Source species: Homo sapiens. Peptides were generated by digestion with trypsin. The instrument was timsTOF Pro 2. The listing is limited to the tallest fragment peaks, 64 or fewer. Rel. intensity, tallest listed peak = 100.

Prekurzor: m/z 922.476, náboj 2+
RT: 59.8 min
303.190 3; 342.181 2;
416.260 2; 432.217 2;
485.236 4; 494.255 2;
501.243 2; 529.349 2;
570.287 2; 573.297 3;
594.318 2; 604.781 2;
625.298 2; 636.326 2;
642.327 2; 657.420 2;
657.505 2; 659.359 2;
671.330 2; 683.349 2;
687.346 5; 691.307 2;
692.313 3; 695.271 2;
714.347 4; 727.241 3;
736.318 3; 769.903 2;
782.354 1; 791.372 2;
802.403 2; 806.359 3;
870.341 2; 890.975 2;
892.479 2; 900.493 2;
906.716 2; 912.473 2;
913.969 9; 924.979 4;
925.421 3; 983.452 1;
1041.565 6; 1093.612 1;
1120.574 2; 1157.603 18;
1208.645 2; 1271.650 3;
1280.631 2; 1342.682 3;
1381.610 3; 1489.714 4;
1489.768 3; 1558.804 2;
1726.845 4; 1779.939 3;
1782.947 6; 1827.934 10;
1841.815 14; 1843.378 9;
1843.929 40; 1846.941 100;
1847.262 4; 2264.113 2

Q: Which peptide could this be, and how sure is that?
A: QLIM(ox)ANPQM(ox)QQLIQR (prob. 0.99)

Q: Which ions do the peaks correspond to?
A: 416.260 -> y3, 529.349 -> y4, 1157.603 -> y9, 1271.650 -> y10, 636.326 -> y10²⁺, 1342.682 -> y11, 1489.714 -> y12, 573.297 -> b5, 687.346 -> b6, 1093.612 -> y9-CH4SO, 485.236 -> b4-NH3, 913.969 -> p-NH3²⁺